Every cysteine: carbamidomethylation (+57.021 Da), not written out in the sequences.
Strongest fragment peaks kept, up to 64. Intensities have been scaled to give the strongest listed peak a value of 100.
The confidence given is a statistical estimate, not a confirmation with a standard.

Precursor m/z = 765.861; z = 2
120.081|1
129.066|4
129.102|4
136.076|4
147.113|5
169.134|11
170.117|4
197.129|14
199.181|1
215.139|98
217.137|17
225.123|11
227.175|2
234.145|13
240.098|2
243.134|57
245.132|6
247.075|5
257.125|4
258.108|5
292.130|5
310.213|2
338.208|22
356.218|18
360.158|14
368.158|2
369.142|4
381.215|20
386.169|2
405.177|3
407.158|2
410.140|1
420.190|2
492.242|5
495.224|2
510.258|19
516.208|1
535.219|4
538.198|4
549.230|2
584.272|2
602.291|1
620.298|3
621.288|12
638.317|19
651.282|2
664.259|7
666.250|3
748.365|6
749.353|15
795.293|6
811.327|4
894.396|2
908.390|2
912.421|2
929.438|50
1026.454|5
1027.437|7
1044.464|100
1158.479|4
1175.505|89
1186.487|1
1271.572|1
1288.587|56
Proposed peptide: EILMDYQQEFSK
Posterior probability: 99%
Also possible: none
Mods: none
Cleavages seen: 9 of 11
Precursor neutral mass: 1529.707 Da
Order taken from the database: E1-I2, Y6-Q7
Fragment matches: 120.081 -> imm F; 129.102 -> y1-H2O; 136.076 -> imm Y; 147.113 -> y1; 199.181 -> internal-IL-CO; 215.139 -> a2; 217.137 -> internal-LM-CO; 225.123 -> b2-H2O; 227.175 -> internal-IL; 234.145 -> y2; 240.098 -> internal-QE-H2O; 243.134 -> b2; 245.132 -> internal-LM; 247.075 -> internal-MD; 257.125 -> internal-QQ; 258.108 -> internal-QE; 292.130 -> internal-YQ; 338.208 -> b3-H2O; 356.218 -> b3; 360.158 -> internal-LMD; 368.158 -> internal-QQE-H2O; 381.215 -> y3; 386.169 -> internal-QQE; 405.177 -> internal-QEF; 407.158 -> internal-DYQ; 410.140 -> internal-MDY; 420.190 -> internal-YQQ; 492.242 -> y4-H2O; 510.258 -> y4; 535.219 -> internal-DYQQ; 538.198 -> internal-MDYQ; 549.230 -> internal-YQQE; 584.272 -> b5-H2O; 602.291 -> b5; 620.298 -> y5-H2O; 621.288 -> y5-NH3; 638.317 -> y5; 748.365 -> y6-H2O; 749.353 -> y6-NH3; 912.421 -> y7-NH3; 929.438 -> y7; 1026.454 -> y8-H2O; 1027.437 -> y8-NH3; 1044.464 -> y8; 1158.479 -> y9-NH3; 1175.505 -> y9; 1271.572 -> y10-NH3; 1288.587 -> y10

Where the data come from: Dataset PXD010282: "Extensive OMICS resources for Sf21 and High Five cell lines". The study's record names Spodoptera frugiperda and Trichoplusia ni. Sample conditions: strain: High Five; material: cells; extract: tryptic peptides, high pH reversed-phase prefractionated; method: MaxQuant Andromeda peak list, HCD FTMS. Digest: trypsin. Fragment m/z values are singly charged equivalents where a charge could be assigned, and as recorded otherwise.